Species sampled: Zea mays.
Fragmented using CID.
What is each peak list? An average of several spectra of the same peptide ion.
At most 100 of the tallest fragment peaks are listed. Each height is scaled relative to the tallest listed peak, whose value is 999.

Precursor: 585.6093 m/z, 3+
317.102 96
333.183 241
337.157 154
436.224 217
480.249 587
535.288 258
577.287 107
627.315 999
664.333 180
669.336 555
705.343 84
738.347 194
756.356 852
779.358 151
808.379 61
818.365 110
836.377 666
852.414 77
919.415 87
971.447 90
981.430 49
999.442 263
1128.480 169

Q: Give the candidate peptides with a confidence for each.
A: AHQVVEDGYEFFASR (confidence 99%)

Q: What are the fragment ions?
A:
* 333.183 = y3 +ASR
* 480.249 = y4 +F
* 627.315 = y5 +F
* 756.356 = y6 +E
* 919.415 = y7 +Y
* 337.157 = b3 +AHQ
* 436.224 = b4 +V
* 535.288 = b5 +V
* 664.333 = b6 +E
* 779.358 = b7 +D
* 836.377 = b8 +G
* 999.442 = b9 +Y
* 1128.480 = b10 +E
* 738.347 = y6-H2O
* 818.365 = b8-H2O
* 981.430 = b9-H2O
* 808.379 = a8
* 971.447 = a9